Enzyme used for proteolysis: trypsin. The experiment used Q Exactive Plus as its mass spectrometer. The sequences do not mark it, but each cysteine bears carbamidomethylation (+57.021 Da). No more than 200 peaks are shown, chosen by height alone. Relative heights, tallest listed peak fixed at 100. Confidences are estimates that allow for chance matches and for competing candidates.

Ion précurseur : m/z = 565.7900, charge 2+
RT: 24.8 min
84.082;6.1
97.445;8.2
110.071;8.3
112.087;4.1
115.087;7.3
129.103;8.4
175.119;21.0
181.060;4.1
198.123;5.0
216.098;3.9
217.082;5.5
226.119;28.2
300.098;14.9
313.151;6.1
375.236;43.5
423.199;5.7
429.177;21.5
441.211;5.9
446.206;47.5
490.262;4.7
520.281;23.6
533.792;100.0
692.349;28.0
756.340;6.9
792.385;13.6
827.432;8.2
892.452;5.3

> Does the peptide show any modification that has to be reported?
Yes, oxidation on M1.

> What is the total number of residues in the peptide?
Peptide length = 9 residues.

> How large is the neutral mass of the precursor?
It is 1129.565 Da, since (m/z − 1.00728) × 2 gives that value.

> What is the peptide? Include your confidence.
M[+15.9949]RTHVDSLR
Probability correct: 98%

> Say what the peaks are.
110.071 → imm. H
112.087 → imm. R-NH3
175.119 → y1
375.236 → y3
490.262 → y4
533.792 → prec-CH4SO++
692.349 → b6-CH4SO
756.340 → b6
827.432 → y7

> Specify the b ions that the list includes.
b6.

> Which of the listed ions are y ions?
y1, y3, y4 and y7.